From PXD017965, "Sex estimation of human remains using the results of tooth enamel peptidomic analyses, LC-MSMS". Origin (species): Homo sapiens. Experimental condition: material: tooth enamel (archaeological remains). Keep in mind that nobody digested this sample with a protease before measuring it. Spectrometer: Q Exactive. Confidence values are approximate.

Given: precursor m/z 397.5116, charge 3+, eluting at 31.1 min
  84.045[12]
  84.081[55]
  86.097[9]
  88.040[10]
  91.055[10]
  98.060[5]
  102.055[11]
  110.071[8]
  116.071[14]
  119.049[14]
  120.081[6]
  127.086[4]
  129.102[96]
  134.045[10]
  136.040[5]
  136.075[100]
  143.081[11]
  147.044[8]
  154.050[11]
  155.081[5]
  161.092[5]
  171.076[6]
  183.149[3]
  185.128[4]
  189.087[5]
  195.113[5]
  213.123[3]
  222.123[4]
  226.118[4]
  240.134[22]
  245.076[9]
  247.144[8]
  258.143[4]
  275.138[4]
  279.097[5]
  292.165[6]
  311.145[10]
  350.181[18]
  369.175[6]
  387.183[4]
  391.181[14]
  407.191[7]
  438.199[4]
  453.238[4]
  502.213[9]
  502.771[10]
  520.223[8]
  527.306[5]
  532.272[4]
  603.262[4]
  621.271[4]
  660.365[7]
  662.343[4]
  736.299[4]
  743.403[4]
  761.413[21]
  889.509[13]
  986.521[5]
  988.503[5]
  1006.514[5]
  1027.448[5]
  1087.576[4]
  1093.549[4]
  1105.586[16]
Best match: YKYDTEKED (prob. 99%)
PTMs: none
Calculated mass: 1189.5139 Da
Precursor error: -0.8 ppm
Matched intensity: 40%
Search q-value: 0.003
Precursor neutral mass: 1189.513 Da
Stretches of unproven order: K7-E8
Annotation: imm. E-H2O 84.045; imm. K-NH3 84.081; imm. D 88.040; imm. E 102.055; y1 134.045; imm. Y 136.075; y2-H2O 245.076; b2-NH3 275.138; b2 292.165; internal EKE-H2O 369.175; internal EKE 387.183; y3 391.181; internal KYD 407.191; b3-NH3 438.199; y4-H2O 502.213; y4 520.223; y5-H2O 603.262; y5 621.271; y6 736.299; y8 1027.448